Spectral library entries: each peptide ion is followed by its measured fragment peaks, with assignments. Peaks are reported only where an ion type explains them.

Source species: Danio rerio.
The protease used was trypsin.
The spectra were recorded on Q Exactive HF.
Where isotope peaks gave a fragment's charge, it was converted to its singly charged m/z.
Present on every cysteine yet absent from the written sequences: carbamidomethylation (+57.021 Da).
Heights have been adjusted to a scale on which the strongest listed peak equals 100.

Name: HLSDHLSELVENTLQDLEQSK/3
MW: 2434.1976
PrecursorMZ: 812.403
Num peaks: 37
173.129 6 int LS-28
197.129 9 int TL-18
201.124 12 int LS
213.161 8 int LV
215.139 8 int TL
223.156 7 a2
234.146 8 y2
242.152 5 int LQ
243.134 6 int EL
251.150 13 b2
295.638 5 b5^2
344.191 6 y3-18
345.181 5 y3-17
362.201 6 y3
491.247 7 y4
566.291 17 b10^2
590.272 12 b5
604.332 9 y5
630.818 12 b11^2
703.354 8 b6
719.358 21 y6
729.353 10 b13-18^2
738.359 8 b13^2
830.394 18 y7-17
847.411 35 y7
901.417 19 b8-18
919.429 96 b8
960.502 34 y8
1014.504 5 b9-18
1032.511 100 b9
1061.554 9 y9
1131.582 28 b10
1158.574 9 y10-17
1175.598 28 y10
1287.616 12 y11-17
1304.638 20 y11
1403.711 6 y12
Match confidence: almost certain

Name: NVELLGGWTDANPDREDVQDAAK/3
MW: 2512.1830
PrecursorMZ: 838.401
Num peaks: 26
186.124 32 a2
197.092 2 b2-17
201.124 6 y2-17
214.119 27 b2
215.139 4 int EL-28
218.151 6 y2
228.134 2 int VQ
229.117 3 int VE
243.134 6 int EL
244.093 3 int QD
289.187 8 y3
342.203 3 int VEL
343.162 30 b3
404.214 3 y4
456.247 15 b4
631.340 6 y6
944.425 13 y17^2
1086.027 10 y20^2
1150.552 15 y21^2
1243.584 4 y11
1428.674 12 y13
1644.745 8 y15
1830.821 6 y16
1944.871 100 y18
2057.953 56 y19
2300.075 22 y21
Match confidence: almost certain

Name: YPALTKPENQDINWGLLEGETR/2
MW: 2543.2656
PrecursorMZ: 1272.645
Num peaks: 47
175.119 5 y1
230.150 6 int TK
233.128 4 a2
261.123 5 b2
276.166 5 y2
282.182 11 int PAL
314.150 2 b3-18
332.161 17 b3
343.235 1 int LTK
417.250 16 a4
445.244 15 b4
462.234 12 y4
511.321 3 int PALTK
518.297 5 a5
528.283 10 b5-18
546.294 16 b5
591.274 4 y5
656.374 4 b6-18
674.389 44 b6
704.356 4 y6
817.443 2 y7
874.463 12 y8
900.487 4 b8
935.953 2 y16^2
1014.509 3 b9
1050.521 3 y18^2
1060.539 11 y9
1098.559 2 y19-17^2
1142.583 5 b10
1174.585 14 y10
1191.098 4 y21^2
1257.606 10 b11
1263.644 11 prec-18^2
1287.671 16 y11
1370.675 3 b12
1402.688 8 y12
1530.755 4 y13
1644.785 8 y14
1670.791 5 b14
1773.820 6 y15
1840.912 1 b16
1870.903 100 y16
1998.979 13 y17
2083.006 5 y18-17
2100.039 9 y18
2213.107 12 y19
2284.161 2 y20
Match confidence: almost certain